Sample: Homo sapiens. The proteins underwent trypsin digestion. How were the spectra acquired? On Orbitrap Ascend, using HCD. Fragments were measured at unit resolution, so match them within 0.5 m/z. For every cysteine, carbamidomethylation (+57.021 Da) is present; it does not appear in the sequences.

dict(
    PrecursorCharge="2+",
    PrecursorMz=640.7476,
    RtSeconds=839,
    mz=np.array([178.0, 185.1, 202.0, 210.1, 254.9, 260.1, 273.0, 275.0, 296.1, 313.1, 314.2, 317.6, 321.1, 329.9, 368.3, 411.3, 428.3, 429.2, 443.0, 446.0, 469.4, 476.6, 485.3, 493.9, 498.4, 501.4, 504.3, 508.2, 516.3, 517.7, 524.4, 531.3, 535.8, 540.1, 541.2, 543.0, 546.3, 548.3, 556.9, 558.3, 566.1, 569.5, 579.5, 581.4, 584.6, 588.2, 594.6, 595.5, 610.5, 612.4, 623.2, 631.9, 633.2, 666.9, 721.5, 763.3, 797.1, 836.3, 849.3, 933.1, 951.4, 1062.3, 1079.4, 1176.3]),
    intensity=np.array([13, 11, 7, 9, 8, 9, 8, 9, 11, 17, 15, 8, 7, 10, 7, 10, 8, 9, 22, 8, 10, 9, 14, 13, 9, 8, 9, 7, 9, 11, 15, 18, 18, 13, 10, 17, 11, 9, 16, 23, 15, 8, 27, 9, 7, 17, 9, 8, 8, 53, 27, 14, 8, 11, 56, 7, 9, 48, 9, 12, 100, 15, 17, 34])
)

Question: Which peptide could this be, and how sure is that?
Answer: NSQDDYDEER(+10)
ID confidence: 99%

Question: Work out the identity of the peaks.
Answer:
951.4 → y7
721.5 → y5
836.3 → y6
558.3 → y4
443.0 → y3
1079.4 → y8
313.1 → b3-NH3
1062.3 → y8-NH3
631.9 → parent-H2O++
296.1 → y2-H2O
185.1 → y1 or b2-NH3
329.9 → b3
202.0 → b2

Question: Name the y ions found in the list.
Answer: y3, y4, y5, y6, y7 and y8.

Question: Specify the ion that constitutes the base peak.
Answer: The peak at m/z 951.4 is the ion y7, which here means the last 7 residues (DDYDEER), charge 1+.